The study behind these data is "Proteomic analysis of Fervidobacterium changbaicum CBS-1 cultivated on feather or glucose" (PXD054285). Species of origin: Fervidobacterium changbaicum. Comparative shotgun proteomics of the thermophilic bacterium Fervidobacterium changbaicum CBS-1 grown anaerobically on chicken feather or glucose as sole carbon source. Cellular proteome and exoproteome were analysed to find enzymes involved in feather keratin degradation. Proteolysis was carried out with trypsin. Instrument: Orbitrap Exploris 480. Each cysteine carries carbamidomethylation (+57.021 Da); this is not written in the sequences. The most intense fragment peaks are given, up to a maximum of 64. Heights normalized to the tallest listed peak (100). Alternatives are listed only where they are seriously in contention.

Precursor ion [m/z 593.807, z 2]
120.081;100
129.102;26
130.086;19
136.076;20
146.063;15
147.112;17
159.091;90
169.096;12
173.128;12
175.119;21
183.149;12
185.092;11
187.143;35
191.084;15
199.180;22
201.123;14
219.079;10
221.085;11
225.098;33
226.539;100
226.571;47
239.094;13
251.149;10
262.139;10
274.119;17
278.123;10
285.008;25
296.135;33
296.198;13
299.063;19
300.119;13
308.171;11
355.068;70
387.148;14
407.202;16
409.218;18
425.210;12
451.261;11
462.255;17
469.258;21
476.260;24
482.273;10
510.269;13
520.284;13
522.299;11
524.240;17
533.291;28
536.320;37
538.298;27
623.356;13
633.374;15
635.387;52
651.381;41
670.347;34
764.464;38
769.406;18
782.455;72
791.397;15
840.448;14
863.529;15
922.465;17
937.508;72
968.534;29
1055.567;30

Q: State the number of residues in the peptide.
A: It has 9 residues.

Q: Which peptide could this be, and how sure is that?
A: MSWFVYVVR
Confidence in the match: near certain

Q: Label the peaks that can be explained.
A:
  120.08 immonium F
  136.08 immonium Y
  159.09 immonium W
  175.12 y1
  191.08 a2
  219.08 b2
  387.15 b3-H2O
  476.26 y7-NH3²⁺
  536.32 y4
  635.39 y5
  782.46 y6
  968.53 y7
  1055.57 y8

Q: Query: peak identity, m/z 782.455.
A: At m/z 782.455: y6, corresponding to the last 6 residues (FVYVVR), charge 1+.

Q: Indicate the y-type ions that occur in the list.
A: y1, y4, y5, y6, y7 and y8.

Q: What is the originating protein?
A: DegT/DnrJ/EryC1/StrS family aminotransferase (CBS1_09345, A0ABX5QUT8), residues 290 to 298.

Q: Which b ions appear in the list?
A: b2.